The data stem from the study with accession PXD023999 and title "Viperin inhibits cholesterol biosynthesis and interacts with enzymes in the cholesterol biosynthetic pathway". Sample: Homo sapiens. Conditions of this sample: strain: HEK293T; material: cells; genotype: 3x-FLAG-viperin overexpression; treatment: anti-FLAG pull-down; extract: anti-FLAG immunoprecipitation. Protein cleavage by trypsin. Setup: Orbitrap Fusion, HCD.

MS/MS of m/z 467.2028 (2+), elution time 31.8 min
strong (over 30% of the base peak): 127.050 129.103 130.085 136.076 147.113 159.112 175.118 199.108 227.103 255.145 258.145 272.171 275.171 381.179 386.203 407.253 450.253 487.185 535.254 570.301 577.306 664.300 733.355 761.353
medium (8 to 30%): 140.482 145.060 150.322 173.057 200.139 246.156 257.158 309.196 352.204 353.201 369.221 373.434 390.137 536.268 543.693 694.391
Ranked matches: {"GDPEMEQK": "secure, 99%"}
Elemental formula: C37H60N10O16S
Error: +0.1 ppm
Matched intensity: 39%
Cleavages seen: 5 of 7
Protein's organism: Homo sapiens
Ion assignments: 129.103 [y1-H2O], 130.085 [y1-NH3], 145.060 [a2], 147.113 [y1], 173.057 [b2], 258.145 [y2-NH3], 275.171 [y2], 381.179 [y6++], 386.203 [y3-H2O], 487.185 [internal PEME], 535.254 [y4], 664.300 [y5], 761.353 [y6]